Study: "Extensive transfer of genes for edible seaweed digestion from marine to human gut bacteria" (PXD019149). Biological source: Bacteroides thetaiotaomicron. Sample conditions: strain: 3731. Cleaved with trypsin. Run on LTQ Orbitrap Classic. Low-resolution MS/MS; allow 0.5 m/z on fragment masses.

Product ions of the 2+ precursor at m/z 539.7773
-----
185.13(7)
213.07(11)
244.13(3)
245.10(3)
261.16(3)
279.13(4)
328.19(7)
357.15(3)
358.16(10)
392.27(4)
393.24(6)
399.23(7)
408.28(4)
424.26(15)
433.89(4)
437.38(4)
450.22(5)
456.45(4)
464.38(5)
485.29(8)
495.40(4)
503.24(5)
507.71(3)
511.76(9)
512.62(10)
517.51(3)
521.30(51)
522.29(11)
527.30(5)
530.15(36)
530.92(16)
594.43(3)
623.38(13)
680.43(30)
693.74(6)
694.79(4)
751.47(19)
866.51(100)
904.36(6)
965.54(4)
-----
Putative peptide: IVDAGGEYVR [near certain]
PTMs: none; Calculated monoisotopic mass: 1077.5455 Da; Backbone bonds with an ion: 7 of 9; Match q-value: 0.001; From protein: 4-hydroxy-3-methylbut-2-en-1-yl diphosphate synthase (flavodoxin) (ispG, Q8A4T0); Organism: Bacteroides thetaiotaomicron; Order taken from the database: G6-E7, Y8-V9
Explained peaks:
-----
185.13(7) a2
213.07(11) b2
244.13(3) ?
245.10(3) ?
261.16(3) ?
279.13(4) ?
328.19(7) b3
357.15(3) ?
358.16(10) ?
392.27(4) ?
393.24(6) ?
399.23(7) b4
408.28(4) ?
424.26(15) ?
433.89(4) y8++
437.38(4) y3
450.22(5) ?
456.45(4) b5
464.38(5) ?
485.29(8) a6
495.40(4) b6-H2O
503.24(5) ?
507.71(3) ?
511.76(9) ?
512.62(10) ?
517.51(3) ?
521.30(51) ?
522.29(11) ?
527.30(5) ?
530.15(36) ?
530.92(16) ?
594.43(3) ?
623.38(13) y5
680.43(30) y6
693.74(6) ?
694.79(4) ?
751.47(19) y7
866.51(100) y8
904.36(6) b9
965.54(4) y9
-----